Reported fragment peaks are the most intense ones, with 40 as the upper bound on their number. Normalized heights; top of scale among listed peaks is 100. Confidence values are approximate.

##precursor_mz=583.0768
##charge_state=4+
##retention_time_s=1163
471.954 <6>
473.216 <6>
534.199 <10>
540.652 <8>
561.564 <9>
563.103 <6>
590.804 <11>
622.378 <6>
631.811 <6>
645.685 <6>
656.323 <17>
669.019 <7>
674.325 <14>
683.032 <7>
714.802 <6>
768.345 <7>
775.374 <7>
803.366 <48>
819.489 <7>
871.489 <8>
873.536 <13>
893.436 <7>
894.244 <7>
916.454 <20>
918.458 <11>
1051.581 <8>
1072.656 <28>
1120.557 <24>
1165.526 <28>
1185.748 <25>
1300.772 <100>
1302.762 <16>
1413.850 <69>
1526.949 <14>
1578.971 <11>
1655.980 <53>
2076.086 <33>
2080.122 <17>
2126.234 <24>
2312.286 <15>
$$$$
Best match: SDKETIEIIDLAKKDLEKLK (fairly high)
PTMs: none | Chemical formula: C103H181N25O35 | Theoretical neutral mass: 2328.3152 Da | Intensity explained: 59% | Backbone bonds with an ion: 7 of 19 | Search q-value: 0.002 | Precursor neutral mass: 2328.278 Da
Peak labels:
471.954: y12^3
473.216: int(ETIE)
656.323: b6-H2O
674.325: b6
775.374: a7
803.366: b7
819.489: y14-H2O^2
873.536: y7
916.454: b8
1072.656: y9
1185.748: y10
1300.772: y11
1413.850: y12
1526.949: y13
1655.980: y14

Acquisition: The sample material stems from Rattus norvegicus. The sample: material: striatal slice releasate; extract: C18 microbead capture. Keep in mind that nobody digested this sample with a protease before measuring it. Run on timsTOF Pro 2.